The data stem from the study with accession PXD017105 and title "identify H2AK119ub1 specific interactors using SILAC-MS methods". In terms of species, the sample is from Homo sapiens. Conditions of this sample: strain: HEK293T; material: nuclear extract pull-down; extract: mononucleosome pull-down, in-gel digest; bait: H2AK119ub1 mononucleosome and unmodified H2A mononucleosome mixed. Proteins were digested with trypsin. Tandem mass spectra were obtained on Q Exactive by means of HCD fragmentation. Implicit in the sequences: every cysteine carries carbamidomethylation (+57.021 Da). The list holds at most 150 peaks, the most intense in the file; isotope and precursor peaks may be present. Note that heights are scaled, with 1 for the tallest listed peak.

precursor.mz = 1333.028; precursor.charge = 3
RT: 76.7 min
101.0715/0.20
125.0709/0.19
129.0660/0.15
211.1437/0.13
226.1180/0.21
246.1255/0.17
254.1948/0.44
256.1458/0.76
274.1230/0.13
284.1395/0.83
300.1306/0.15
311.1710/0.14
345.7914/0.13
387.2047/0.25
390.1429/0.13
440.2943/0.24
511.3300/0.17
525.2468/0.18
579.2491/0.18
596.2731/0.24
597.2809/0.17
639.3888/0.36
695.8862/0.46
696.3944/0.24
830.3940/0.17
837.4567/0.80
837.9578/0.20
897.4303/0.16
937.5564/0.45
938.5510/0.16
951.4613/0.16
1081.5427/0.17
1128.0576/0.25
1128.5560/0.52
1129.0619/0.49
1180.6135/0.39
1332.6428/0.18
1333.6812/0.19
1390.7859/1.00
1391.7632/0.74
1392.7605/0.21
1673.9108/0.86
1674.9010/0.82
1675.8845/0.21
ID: GAGNPQASTLALQSNITQCLLGQPWPLNEAQVQASVVK(+8.01) (prob. 0.90)
PTMs: a heavy SILAC label on K38 | Formula: C167[13C]6H282N48[15N]2O56S | Monoisotopic mass: 3996.0618 Da | Matched intensity: 72% | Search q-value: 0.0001 | Order not fixed by the main ion series: G1-A2, G3-N4, P5-Q6, S8-L10, A11-L12, Q13-Q23, P24-W25, P26-E29, A30-V32, S35-V36, V37-K38
Fragment assignments: {"1390.7859": "y_13", "1673.9108": "y_15", "284.1395": "int. PW", "1674.9010": "y_15 13C", "837.4567": "y_15²⁺", "256.1458": "int. PW-CO", "695.8862": "y_13²⁺", "937.5564": "y_9", "254.1948": "y_2", "639.3888": "y_6", "387.2047": "int. CLL", "440.2943": "y_4", "596.2731": "b_7", "696.3944": "y_13²⁺ 13C", "226.1180": "int. PQ", "837.9578": "y_15²⁺ 13C", "101.0715": "a_2", "525.2468": "b_6", "579.2491": "b_7-NH3", "246.1255": "int. CL-CO", "597.2809": "b_7 13C", "511.3300": "y_5", "1081.5427": "b_12", "897.4303": "b_10", "951.4613": "b_11-NH3", "129.0660": "b_2", "300.1306": "b_4", "211.1437": "int. PL", "390.1429": "int. TQC", "274.1230": "int. CL"}